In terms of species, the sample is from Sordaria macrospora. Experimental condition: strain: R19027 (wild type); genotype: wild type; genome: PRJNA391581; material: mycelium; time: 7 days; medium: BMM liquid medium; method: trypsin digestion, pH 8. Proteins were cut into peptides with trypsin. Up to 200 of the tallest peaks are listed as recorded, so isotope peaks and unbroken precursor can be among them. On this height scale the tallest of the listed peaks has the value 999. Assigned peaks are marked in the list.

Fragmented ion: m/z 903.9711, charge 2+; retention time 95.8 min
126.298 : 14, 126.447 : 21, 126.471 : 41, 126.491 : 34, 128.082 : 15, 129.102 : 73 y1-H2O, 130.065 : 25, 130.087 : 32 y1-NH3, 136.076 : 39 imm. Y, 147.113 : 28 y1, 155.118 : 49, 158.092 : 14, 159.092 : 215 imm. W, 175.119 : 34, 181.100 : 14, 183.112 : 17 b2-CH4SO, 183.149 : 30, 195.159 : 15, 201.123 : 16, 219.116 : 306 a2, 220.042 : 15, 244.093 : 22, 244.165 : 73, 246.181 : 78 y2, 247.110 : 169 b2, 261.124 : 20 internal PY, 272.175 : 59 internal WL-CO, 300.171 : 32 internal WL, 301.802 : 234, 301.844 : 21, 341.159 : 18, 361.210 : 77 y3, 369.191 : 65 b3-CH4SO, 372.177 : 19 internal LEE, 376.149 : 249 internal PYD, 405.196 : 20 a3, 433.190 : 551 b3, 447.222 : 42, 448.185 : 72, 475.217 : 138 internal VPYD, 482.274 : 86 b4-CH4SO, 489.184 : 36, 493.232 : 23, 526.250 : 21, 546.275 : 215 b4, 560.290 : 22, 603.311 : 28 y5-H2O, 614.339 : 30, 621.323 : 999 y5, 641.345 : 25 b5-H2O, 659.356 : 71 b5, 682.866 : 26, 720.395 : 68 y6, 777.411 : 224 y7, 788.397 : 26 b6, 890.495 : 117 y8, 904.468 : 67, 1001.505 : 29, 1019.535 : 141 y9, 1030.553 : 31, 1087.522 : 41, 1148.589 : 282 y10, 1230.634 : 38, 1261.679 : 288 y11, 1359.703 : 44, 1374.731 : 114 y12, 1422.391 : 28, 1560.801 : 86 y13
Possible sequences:
  M[Oxidation]VWLLEELGVPYDVK | 99%
Modifications: oxidation on M1
Formula: C85H131N17O24S
Calculated mass: 1805.9274 Da
Share of listed intensity explained: 80%
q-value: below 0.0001
Protein match: Glutathione S-transferase (SMACR_02072, A0A8S8ZVH0)
Protein positions: 23-37
Taxon: Sordaria macrospora